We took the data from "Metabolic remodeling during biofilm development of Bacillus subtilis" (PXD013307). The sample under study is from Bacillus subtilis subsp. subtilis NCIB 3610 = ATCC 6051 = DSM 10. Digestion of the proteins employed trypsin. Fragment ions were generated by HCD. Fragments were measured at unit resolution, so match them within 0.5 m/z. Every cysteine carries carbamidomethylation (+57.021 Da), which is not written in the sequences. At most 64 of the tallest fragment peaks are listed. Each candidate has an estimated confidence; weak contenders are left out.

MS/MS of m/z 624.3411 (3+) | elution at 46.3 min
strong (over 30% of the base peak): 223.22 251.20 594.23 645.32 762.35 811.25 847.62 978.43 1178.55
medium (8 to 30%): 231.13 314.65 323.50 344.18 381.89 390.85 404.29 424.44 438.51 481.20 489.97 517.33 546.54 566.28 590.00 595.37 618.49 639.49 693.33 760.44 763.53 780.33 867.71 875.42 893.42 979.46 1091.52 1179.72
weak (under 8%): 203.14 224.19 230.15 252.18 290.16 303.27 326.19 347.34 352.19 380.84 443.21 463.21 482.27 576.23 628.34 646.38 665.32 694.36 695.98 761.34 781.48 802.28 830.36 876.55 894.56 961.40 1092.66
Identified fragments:
303.27	y2+
404.29	y3+
517.33	y4+
645.32	y5+
380.84	y6++
424.44	y7++
978.43	y8+
489.97	y8++
1091.52	y9+
546.54	y9++
1178.55	y10+
590.00	y10++
639.49	y11++
695.98	y12++
811.25	y14++
867.71	y15++
251.20	b2+
352.19	b3+
481.20	b4+
594.23	b5+
693.33	b6+
347.34	b6++
780.33	b7+
390.85	b7++
893.42	b8+
628.34	y5-NH3+
830.36	y7-NH3+
961.40	y8-NH3+
463.21	b4-H2O+
576.23	b5-H2O+
762.35	b7-H2O+
875.42	b8-H2O+
223.22	a2+
665.32	a6+
566.28	a5+ or b15+++
760.44	y6+ or y13++
618.49	precursor-H2O+++
482.27	b4+ iso1
595.37	b5+ iso1
646.38	y5+ iso1
694.36	b6+ iso1
763.53	b7-H2O+ iso1
781.48	b7+ iso1
876.55	b8-H2O+ iso1
894.56	b8+ iso1
979.46	y8+ iso1
1092.66	y9+ iso1
1179.72	y10+ iso1
Candidates, best first:
- HLTEIVSLMSDQLTKR [0.99]
Chemical formula: C80H139N23O26S; Share of listed intensity explained: 78%; Bonds covered: 14 of 15; Source protein: Negative regulator of genetic competence ClpC/MecB (clpC, P37571); Protein positions: 718-733; Stretches of unproven order: K15-R16